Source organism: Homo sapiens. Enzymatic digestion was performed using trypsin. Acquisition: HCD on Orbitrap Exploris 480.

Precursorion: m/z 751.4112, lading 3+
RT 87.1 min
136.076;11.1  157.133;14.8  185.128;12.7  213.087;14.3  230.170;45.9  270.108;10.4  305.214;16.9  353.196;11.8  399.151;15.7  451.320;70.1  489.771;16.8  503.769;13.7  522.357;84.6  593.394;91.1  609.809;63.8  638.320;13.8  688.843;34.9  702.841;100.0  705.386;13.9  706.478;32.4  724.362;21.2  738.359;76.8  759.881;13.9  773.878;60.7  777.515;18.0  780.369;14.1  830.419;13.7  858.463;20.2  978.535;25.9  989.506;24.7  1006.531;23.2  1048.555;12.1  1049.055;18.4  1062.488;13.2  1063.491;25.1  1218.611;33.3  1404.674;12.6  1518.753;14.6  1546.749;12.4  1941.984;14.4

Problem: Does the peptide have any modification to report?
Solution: Yes. To be listed: a TMTpro tag on the N-terminus and a TMTpro tag on K16.

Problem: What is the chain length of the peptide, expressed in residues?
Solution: 16 amino acid residues.

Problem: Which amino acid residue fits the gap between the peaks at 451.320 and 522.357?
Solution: gap=71.037; residue=alanine (A); residue mass=71.037

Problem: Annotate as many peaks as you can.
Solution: 451.320 y_1 +K[+304.2071] | 522.357 y_2 +A | 593.394 y_3 +A | 706.478 y_4 +L | 777.515 y_5 +A | 705.386 b_3 +[+304.2071]-ERD | 353.196 b_3^2 | 1006.531 b_6 +LGM | 503.769 b_6^2 | 1218.611 b_8 +PD | 609.809 b_8^2 | 638.320 b_9^2 +G | 1404.674 b_10 +E | 702.841 b_10^2 | 738.359 b_11^2 +A | 1546.749 b_12 +A | 773.878 b_12^2 | 830.419 b_13^2 +L | 858.463 b_5-17 | 989.506 b_6-17 | 978.535 a_6 | 1518.753 a_12 | 157.133 internal AL-28 | 185.128 internal AL | 213.087 internal PD | 270.108 internal PDG | 399.151 internal PDGE | 305.214 intact tag

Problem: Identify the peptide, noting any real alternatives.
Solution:
1) [+304.2071]-ERDLGMPDGEAALAAK[+304.2071] (0.98)

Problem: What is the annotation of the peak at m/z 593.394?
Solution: m/z 593.394 corresponds to y_3, i.e. the last 3 residues (AAK), charge 1+.